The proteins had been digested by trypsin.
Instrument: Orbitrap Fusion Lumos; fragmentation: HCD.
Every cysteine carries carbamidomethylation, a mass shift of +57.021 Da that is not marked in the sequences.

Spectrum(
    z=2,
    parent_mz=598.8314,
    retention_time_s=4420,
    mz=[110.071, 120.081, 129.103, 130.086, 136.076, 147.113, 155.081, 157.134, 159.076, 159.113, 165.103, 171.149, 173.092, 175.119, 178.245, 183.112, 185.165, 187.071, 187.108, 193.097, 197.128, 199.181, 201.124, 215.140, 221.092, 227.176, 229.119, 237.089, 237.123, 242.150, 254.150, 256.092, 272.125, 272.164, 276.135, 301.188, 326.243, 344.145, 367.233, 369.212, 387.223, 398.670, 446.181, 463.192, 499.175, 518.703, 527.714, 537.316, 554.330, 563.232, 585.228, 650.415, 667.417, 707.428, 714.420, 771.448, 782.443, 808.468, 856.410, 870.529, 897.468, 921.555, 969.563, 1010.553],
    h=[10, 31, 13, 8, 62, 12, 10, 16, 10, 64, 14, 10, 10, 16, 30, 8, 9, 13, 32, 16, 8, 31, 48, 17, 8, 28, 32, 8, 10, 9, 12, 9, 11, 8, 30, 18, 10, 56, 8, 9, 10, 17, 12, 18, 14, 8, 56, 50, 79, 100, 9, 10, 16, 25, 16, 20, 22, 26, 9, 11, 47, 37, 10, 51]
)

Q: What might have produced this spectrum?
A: SVLDDIPGVGPK (99%)

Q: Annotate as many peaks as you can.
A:
554.330 y6
159.113 a2
344.145 LDD internal
1010.553 y10
897.468 y9
187.108 b2
782.443 y8
301.188 y3
667.417 y7
129.103 y1-H2O
254.150 PGV internal
147.113 y1
367.233 IPGV internal
130.086 y1-NH3